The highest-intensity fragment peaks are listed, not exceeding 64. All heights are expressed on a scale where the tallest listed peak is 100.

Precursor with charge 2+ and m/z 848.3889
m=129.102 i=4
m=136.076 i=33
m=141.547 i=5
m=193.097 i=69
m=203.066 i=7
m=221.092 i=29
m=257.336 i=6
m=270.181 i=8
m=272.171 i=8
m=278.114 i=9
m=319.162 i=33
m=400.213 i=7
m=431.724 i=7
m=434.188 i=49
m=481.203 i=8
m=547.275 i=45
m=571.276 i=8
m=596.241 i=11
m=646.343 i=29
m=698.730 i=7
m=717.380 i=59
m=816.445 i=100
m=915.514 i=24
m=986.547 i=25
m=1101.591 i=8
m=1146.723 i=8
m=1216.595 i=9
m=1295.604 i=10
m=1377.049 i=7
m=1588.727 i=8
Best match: GYGSDDDAVVAVIDGDK
Est. probability: 0.99
Theoretical neutral mass: 1694.7635 Da | Mass error: -0.2 ppm | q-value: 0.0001 | Protein's organism: Trichoplusia ni | Order not shown by the fragments: G1-Y2, S4-D5, G15-K17
Peak annotations: 129.102 (y1-H2O); 136.076 (Imm-Y); 193.097 (a2); 203.066 (internal SD); 221.092 (b2); 270.181 (internal AVV); 278.114 (b3); 319.162 (y3); 400.213 (y8-NH3++); 434.188 (y4); 547.275 (y5); 646.343 (y6); 717.380 (y7); 816.445 (y8); 915.514 (y9); 986.547 (y10); 1101.591 (y11); 1216.595 (y12)

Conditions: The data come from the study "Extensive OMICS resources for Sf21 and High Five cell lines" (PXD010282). Organisms in this study: Spodoptera frugiperda and Trichoplusia ni. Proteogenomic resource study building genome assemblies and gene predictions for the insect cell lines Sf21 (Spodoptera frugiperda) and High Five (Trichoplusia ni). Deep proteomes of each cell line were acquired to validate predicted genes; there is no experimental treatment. Recorded for this sample: strain: High Five; material: cells; extract: tryptic peptides, high pH reversed-phase prefractionated; method: MaxQuant Andromeda peak list, HCD FTMS. Digest: trypsin. Where isotope peaks gave a fragment's charge, it was converted to its singly charged m/z.